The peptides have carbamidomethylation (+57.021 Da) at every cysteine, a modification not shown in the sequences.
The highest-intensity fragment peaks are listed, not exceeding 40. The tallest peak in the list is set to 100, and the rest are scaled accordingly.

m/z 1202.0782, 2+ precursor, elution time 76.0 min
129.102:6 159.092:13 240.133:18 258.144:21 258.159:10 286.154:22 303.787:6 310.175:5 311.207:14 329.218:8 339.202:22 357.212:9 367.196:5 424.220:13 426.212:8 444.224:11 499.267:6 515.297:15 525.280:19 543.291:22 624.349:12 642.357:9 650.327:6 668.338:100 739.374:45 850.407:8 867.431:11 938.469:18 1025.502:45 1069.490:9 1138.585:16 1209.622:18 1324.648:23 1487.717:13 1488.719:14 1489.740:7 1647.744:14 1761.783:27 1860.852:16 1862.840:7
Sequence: VGTVWVNCYDALSAQAPFGGYK
Match probability: 0.99
Modified residues: only the fixed ones
Theoretical neutral mass: 2402.1365 Da
Matched intensity: 92%
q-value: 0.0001
Protein: Aldehyde dehydrogenase, mitochondrial-like (LOC116289167, A0A6P8H691)
Position in protein: 472-493
Order not shown by the fragments: V1-T3, P17-F18, Y21-K22
Marked peaks: 310.18: y2 | 367.20: y3 | 424.22: y4 | 668.34: y6 | 739.37: y7 | 867.43: y8 | 938.47: y9 | 1025.50: y10 | 1138.59: y11 | 1209.62: y12 | 1324.65: y13 | 1487.72: y14 | 1647.74: y15 | 1761.78: y16 | 1860.85: y17 | 258.14: b3 | 357.21: b4 | 543.29: b5 | 642.36: b6 | 850.41: y8-NH3 | 240.13: b3-H2O | 339.20: b4-H2O | 525.28: b5-H2O | 624.35: b6-H2O | 129.10: a2 | 329.22: a4 | 515.30: a5 | 258.16: internal VW-CO | 286.15: internal VW | 444.22: internal GTVW | 499.27: internal VWVN | 159.09: imm(W) | 1488.72: y14 isotope

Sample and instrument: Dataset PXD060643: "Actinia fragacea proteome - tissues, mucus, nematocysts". organism=Actinia fragacea. The sample: material: nematocysts; extract: SDT buffer protein extract, trypsin digest. The digesting enzyme was trypsin. The spectra were recorded on Q Exactive HF.